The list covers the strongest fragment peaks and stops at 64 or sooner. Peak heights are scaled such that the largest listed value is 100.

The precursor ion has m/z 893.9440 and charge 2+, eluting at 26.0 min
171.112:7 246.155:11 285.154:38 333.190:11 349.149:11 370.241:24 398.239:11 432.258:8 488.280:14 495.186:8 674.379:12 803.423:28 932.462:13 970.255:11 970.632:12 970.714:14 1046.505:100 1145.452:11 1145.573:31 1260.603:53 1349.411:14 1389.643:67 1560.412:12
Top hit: VANLEDVNEESVLEAR
Probability: 0.99
Alternatives: none
Modified residues: none
Elemental formula: C74H123N21O30
Theoretical neutral mass: 1785.8745 Da
Error: -0.6 ppm
Explained intensity: 78%
Bonds covered: 11 of 15
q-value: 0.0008
Protein's organism: Spironucleus salmonicida
Identified fragments: b2 at 171.11; y2 at 246.16; b3 at 285.15; a4 at 370.24; b4 at 398.24; y4 at 488.28; y6 at 674.38; y7 at 803.42; y8 at 932.46; y9 at 1046.51; y10 at 1145.57; y11 at 1260.60; y12 at 1389.64

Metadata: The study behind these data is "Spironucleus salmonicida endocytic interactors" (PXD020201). Organism(s): Spironucleus salmonicida. Recorded for this sample: extract: native anti-HA co-immunoprecipitation eluate. The proteins underwent trypsin digestion. Note that the instrument was Orbitrap Fusion Lumos.